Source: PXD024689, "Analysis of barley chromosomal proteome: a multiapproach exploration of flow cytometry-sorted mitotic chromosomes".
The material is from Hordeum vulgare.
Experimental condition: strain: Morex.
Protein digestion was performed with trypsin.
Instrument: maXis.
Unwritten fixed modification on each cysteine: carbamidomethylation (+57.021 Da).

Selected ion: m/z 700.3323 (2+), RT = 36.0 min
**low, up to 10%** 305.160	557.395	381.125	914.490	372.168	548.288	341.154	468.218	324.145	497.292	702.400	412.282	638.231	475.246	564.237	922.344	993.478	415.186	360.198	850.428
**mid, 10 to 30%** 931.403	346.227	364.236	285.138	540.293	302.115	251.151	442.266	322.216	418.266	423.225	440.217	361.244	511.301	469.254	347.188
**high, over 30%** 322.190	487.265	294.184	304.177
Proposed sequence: ALHFACGYGEFK (good)
Mods: only the fixed ones; Chemical formula: C65H90N16O17S; Theoretical neutral mass: 1398.6391 Da; Intensity explained: 38%; Cleavages seen: 5 of 11; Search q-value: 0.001; Precursor neutral mass: 1398.650 Da
Matched peaks: 294.18 = y2, 304.18 = b3-H2O, 322.19 = b3, 381.13 = int CGY, 423.23 = y3, 469.25 = b4, 540.29 = b5, 931.40 = y8